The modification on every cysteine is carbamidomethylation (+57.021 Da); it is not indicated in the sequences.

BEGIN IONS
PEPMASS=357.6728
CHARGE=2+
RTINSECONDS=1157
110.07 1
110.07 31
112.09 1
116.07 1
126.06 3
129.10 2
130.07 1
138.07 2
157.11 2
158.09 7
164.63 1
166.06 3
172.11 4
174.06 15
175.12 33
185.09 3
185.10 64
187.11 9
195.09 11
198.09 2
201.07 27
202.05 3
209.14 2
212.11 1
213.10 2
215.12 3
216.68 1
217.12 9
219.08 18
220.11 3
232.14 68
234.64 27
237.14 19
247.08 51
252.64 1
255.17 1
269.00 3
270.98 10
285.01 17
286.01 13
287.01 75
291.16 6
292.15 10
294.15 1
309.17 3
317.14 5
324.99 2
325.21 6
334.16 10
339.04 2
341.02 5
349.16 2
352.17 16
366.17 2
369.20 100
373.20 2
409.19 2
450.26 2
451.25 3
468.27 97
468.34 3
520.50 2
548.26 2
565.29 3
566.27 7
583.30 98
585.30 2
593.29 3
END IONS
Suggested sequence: MDVHGR - very high, 99%
Modified residues: none
Formula: C28H47N11O9S
Precursor error: +4.4 ppm
Explained intensity: 65%
Backbone bonds with an ion: 5 of 5
Protein match: Centrosomal protein of 76 kDa (CEP76, Q8TAP6)
Location: 22-27
Observed mass: 713.331 Da
Marked peaks: 110.07 is immonium H | 112.09 is immonium R-NH3 | 157.11 is y1-H2O | 158.09 is y1-NH3 | 175.12 is y1 | 195.09 is internal HG | 209.14 is internal VH-CO | 215.12 is y2-NH3 | 219.08 is a2 | 232.14 is y2 | 234.64 is y4++ | 237.14 is internal VH | 247.08 is b2 | 292.15 is y5++ | 349.16 is p-NH3++ | 352.17 is y3-NH3 | 369.20 is y3 | 409.19 is internal DVHG | 450.26 is y4-H2O | 451.25 is y4-NH3 | 468.27 is y4 | 565.29 is y5-H2O | 566.27 is y5-NH3 | 583.30 is y5

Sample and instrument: Sample species: Homo sapiens. Peptides were produced with trypsin as the protease. Fragmentation used: HCD.